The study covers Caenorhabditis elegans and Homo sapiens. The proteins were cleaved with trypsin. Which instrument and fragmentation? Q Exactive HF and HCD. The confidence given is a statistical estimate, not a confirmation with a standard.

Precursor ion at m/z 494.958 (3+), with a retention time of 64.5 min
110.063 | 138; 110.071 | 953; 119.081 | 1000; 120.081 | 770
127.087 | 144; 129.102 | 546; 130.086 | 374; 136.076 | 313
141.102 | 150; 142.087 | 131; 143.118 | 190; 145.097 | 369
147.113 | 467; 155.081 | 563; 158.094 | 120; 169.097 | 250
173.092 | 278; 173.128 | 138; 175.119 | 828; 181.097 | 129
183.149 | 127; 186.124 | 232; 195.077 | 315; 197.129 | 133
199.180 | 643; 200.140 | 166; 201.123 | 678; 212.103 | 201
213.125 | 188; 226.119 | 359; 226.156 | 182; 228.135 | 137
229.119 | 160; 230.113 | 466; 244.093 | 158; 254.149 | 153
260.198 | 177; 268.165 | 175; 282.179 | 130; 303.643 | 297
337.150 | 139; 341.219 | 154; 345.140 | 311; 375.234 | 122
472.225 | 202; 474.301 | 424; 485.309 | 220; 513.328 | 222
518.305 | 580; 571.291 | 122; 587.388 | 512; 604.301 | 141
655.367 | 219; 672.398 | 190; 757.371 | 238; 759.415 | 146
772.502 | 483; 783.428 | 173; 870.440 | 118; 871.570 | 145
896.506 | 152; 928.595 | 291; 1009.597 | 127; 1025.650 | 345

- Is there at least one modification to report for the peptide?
  Yes. Present: carbamidomethylation on K8.

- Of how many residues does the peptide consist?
  A total of 13 residues.

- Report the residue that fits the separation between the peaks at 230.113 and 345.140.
  Gap of 115.027 observed, consistent with residue mass 115.027 for aspartate (D).

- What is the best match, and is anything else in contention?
  TQDLPGVK[Carbamidomethyl]LTVVR [90%]

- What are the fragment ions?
  y1-NH3 (158.094), y1 (175.119), b2-H2O (212.103), b2 (230.113), internal PGV (254.149), internal LPG (268.165), b3 (345.140), y4 (474.301), y9²⁺ (513.328), y5 (587.388), y6 (772.502), y7 (871.570), y8 (928.595), y9 (1025.650)